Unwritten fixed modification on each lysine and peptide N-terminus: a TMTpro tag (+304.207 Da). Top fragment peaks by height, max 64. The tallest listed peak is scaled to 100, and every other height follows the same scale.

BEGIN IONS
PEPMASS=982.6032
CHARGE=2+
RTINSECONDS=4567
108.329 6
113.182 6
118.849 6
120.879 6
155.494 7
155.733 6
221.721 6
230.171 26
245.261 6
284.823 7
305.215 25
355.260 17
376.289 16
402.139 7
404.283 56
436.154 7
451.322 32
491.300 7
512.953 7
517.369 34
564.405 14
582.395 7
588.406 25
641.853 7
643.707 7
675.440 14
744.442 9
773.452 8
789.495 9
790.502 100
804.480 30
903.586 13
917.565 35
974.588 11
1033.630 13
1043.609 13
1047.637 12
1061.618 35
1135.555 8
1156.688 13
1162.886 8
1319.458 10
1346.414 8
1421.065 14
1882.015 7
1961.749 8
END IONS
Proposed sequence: VIASELGSLPELK
Assignment confidence: high, 99%
PTMs: only the fixed ones
Chemical formula: C77[13C]14H156N16[15N]4O26
Calculated monoisotopic mass: 1963.1851 Da
Precursor mass error: +3.4 ppm
Bond coverage: 11 of 12
Source protein: Leucine--tRNA ligase, cytoplasmic (Lars1, Q8BMJ2)
Position in protein: 973-985
Protein's organism: Mus musculus
Measured neutral mass: 1963.192 Da
Residues the ladder does not order: P10-E11
Peak labels: y1 = 451.322, y2 = 564.405, y4 = 790.502, y5 = 903.586, y7 = 1047.637, b1 = 404.283, b2 = 517.369, b3 = 588.406, b4 = 675.440, b5 = 804.480, b6 = 917.565, b7 = 974.588, b8 = 1061.618, b8-H2O = 1043.609, b9-H2O = 1156.688, a1 = 376.289, a8 = 1033.630, cleaved tag = 305.215

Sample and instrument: The sample was obtained from Mus musculus. Experimental condition: run type: fraction series; material: white adipose tissue; fraction: basic pH reverse phase fraction 40. Peptides were produced with trypsin as the protease. The peptide ions were fragmented by HCD; the mass spectrometer was Q Exactive HF.